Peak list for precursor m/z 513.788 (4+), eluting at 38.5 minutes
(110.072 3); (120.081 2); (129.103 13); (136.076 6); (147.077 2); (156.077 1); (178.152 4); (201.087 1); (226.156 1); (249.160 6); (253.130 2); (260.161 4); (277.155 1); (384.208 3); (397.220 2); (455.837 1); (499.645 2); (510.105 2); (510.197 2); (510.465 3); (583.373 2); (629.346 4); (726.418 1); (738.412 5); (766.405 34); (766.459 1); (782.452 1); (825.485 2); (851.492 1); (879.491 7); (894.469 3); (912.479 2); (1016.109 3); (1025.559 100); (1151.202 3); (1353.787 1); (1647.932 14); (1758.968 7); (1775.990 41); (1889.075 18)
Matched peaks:
156.077  y1 +H
253.130  y2 +P
766.459  y7
1647.932  y15
1775.990  y16 +Q
1889.075  y17 +L
277.155  b2 +YL
1758.968  y16-NH3
879.491  y16-H2O++
249.160  a2
110.072  immonium H
136.076  immonium Y
First choice: YLQGQRLDNVVAKKSVPH, 90%
PTMs: none
Elemental formula: C91H150N28O26
Calculated monoisotopic mass: 2051.1276 Da
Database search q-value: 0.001
Protein: Neuroendocrine protein 7B2 (SCG5, P05408)
Location: 186-203
Organism: Homo sapiens
Order not shown by the fragments: G4-V11, A12-V16

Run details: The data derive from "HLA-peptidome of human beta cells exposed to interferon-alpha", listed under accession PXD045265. Derived from Homo sapiens. Sample details: strain: ECN90 beta-cell line; material: pancreatic beta cells; treatment: interferon-alpha; fraction: odd HPLC fractions pool. Protease digestion: not performed. Instrument used: Q Exactive HF.